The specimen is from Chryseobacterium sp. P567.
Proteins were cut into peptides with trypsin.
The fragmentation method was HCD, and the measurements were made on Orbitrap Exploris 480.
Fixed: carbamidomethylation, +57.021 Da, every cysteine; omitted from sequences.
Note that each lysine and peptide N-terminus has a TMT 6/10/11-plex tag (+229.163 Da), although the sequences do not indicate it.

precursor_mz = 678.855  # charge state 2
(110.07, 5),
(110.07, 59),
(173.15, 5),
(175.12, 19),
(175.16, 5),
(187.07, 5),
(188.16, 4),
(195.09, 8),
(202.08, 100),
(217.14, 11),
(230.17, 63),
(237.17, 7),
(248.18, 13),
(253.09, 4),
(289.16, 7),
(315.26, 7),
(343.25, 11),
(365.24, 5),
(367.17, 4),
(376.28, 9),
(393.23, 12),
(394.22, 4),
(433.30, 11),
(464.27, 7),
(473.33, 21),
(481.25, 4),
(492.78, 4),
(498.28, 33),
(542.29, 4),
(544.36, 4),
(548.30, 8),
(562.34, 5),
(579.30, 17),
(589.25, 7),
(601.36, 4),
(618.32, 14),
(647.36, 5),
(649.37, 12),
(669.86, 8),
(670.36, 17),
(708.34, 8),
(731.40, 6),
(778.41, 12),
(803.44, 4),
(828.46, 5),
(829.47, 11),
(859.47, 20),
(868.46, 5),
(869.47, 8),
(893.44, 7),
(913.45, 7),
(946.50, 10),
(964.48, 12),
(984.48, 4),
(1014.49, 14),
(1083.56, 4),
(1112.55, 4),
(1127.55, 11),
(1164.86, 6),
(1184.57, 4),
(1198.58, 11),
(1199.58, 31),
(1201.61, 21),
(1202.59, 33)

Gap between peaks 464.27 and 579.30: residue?
Spacing 115.03 -> aspartate (D), residue mass 115.03.

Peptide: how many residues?
8 amino acid residues.

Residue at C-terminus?
That is lysine (K).

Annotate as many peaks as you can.
376.28  y1 +K
433.30  y2 +G
562.34  y3 +E
649.37  y4 +S
778.41  y5 +E
893.44  y6 +D
964.48  y7 +A
393.23  b1 +Y
464.27  b2 +A
579.30  b3 +D
708.34  b4 +E
365.24  a1
669.86  precursor-H2O++
230.17  cleaved tag

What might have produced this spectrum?
YADESEGK [99%]

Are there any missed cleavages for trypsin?
Zero.

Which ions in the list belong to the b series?
b1, b2, b3 and b4.

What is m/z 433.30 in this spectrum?
For m/z 433.30, the assignment is y2: the last 2 residues (GK), charge 1+.

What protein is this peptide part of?
Translation initiation factor IF-2 (infB, A0A411DR33, Chryseobacterium indologenes), residues 743 to 750; number of other genes with the same peptide: 1.